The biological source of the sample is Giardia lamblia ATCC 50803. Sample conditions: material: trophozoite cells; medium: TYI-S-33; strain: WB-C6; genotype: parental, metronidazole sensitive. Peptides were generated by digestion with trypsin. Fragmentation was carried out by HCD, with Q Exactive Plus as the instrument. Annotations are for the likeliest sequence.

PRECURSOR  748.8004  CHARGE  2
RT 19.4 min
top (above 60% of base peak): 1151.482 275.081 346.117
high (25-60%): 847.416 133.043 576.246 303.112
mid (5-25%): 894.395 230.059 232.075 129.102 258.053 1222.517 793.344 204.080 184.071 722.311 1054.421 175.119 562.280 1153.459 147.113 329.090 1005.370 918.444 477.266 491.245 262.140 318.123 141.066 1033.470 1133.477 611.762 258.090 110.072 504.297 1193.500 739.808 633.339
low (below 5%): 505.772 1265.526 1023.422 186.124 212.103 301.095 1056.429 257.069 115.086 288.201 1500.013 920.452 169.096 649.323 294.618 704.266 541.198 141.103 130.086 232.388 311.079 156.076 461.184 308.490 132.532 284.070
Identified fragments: y1 (147.11); y2 (262.14); y5 (491.25); y6 (562.28); y7 (722.31); y8 (793.34); y9 (894.40); y10 (1054.42); y11 (1151.48); y11++ (576.25); y12 (1222.52); y12++ (611.76); b2 (275.08); b3 (346.12); y1-H2O (129.10); y1-NH3 (130.09); y11-H2O (1133.48); b2-H2O (257.07); b2-NH3 (258.05); b3-NH3 (329.09); a1 (133.04); a3 (318.12); internal-AP-CO (141.10); internal-AP (169.10); internal-AC(+57.02)-CO (204.08); internal-AC(+57.02) (232.08); internal-PC(+57.02) (258.09); internal-AC(+57.02)A (303.11)
Peptide candidates:
  C(+57.02)NAPC(+57.02)TAC(+57.02)AGTADK (near certain, 99%)
Calculated monoisotopic mass: 1495.5854 Da
Cleavages seen: 10 of 13
Order not fixed by the main ion series: C1-N2, G10-A12